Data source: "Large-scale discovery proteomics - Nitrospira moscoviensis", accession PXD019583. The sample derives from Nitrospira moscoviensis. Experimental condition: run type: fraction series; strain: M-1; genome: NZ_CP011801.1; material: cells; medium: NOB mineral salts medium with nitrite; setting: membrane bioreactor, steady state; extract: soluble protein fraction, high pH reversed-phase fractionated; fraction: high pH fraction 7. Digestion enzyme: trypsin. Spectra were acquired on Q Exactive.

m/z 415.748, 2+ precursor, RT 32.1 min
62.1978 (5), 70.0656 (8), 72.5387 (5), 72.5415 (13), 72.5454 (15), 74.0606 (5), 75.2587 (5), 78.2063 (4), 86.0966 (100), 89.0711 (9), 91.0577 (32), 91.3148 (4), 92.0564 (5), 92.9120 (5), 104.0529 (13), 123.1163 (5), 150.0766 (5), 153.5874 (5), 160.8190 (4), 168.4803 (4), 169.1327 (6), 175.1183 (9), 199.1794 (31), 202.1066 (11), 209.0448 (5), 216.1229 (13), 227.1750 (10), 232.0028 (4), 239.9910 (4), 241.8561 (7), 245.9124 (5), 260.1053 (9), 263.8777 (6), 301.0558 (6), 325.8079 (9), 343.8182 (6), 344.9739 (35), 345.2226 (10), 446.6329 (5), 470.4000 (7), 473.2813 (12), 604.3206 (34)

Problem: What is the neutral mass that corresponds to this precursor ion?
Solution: With 1.00728 as the proton mass, (m/z − 1.00728) × 2 = 829.481 Da.

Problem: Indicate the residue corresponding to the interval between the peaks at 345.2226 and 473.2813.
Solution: The interval measures 128.0587 and matches glutamine (Q), residue mass 128.0586.

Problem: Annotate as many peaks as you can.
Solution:
175.1183	y1
345.2226	y3
473.2813	y4
604.3206	y5
227.1750	b2
199.1794	a2
260.1053	MQ internal
86.0966	L/I immonium
104.0529	M immonium

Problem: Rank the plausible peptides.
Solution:
1. LLMQVAR: 95%

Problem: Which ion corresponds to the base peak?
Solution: That peak, m/z 86.0966, is L/I immonium: the immonium ion of leucine or isoleucine.